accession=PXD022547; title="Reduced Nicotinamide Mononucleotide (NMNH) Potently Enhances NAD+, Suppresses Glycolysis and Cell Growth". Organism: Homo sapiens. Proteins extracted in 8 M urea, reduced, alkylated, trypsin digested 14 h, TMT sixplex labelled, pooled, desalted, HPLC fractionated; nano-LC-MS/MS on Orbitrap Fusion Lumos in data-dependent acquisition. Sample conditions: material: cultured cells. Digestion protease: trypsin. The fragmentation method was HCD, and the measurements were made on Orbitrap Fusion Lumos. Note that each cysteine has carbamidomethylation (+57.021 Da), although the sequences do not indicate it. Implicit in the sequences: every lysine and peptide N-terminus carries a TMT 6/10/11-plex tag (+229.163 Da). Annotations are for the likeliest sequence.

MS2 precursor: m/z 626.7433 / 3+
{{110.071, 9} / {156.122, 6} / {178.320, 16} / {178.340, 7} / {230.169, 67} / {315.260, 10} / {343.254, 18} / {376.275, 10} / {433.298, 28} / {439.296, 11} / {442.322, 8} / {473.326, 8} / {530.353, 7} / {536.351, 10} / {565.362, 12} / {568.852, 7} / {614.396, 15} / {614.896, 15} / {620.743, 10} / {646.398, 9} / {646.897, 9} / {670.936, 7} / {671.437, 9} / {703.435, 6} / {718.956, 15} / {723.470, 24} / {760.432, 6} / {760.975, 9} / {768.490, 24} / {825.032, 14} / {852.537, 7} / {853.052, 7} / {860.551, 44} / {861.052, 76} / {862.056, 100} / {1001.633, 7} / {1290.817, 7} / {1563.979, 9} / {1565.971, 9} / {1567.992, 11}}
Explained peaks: y1 +K 376.275 | y4 2+ +GKS 439.296 | y7 2+ +SKD 718.956 | y8 2+ +V 768.490 | b1 +L 343.254 | b2 +V 442.322 | b5 +SKD 1001.633 | a1 315.260 | precursor-H2O 3+ 620.743 | whole tag 230.169
Interpretation: LVSKDGKSK, 95%
Calculated monoisotopic mass: 1877.2121 Da
Precursor mass error: -2.2 ppm
Intensity explained: 26%
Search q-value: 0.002
From protein: Nucleolin (NCL, P19338)